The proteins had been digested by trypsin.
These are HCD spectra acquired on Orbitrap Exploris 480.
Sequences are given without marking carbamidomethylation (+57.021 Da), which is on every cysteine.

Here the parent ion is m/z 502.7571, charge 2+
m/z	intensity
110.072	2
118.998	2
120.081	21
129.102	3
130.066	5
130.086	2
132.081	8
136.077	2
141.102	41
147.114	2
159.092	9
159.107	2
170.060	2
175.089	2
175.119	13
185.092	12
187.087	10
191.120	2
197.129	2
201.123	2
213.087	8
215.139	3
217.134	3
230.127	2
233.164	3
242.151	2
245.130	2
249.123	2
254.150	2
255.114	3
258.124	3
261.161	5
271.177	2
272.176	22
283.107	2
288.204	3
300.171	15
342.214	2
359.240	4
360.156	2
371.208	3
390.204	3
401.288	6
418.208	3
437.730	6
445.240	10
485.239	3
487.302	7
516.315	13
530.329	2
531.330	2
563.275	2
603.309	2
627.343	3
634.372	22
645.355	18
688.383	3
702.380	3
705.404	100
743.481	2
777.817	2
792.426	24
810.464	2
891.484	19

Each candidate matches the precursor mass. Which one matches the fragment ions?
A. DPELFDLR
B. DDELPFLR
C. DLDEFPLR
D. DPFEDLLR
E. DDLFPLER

D fits best. Matched b and y ions stand at 5 for A, 3 for B, 3 for C, 9 for D and 2 for E.

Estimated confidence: very high
Marked peaks: 175.12 y1 | 288.20 y2 | 401.29 y3 | 516.32 y4 | 645.36 y5 | 792.43 y6 | 445.24 y7^2+ | 213.09 b2 | 360.16 b3 | 271.18 y2-NH3 | 627.34 y5-H2O | 185.09 a2 | 120.08 imm F